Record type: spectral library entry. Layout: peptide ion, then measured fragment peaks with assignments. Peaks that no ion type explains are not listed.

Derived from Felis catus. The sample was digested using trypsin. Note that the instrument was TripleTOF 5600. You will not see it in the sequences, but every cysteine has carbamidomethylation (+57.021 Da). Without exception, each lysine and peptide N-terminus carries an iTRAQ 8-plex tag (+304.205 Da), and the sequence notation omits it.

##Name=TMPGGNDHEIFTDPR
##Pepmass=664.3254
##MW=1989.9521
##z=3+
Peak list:
{110.070, 16} imm(H)
{175.118, 27} y1
{225.098, 2} DH-CO internal
{239.116, 2} HE-CO internal
{253.092, 2} DH internal
{255.144, 9} y2-NH3
{267.109, 3} HE internal
{272.172, 100} y2
{406.258, 6} b1
{441.176, 6} PGGND internal
{509.309, 1} a2
{519.281, 4} b2-H2O
{537.294, 12} b2
{622.289, 7} b9++
{748.394, 2} b5
{862.444, 2} b6
{959.454, 2} b7-H2O
{977.477, 11} b7
{1086.533, 7} a8
{1096.509, 2} b8-H2O
{1114.537, 6} b8
{1226.547, 2} b9-NH3
{1356.673, 2} b10
Confidence: confident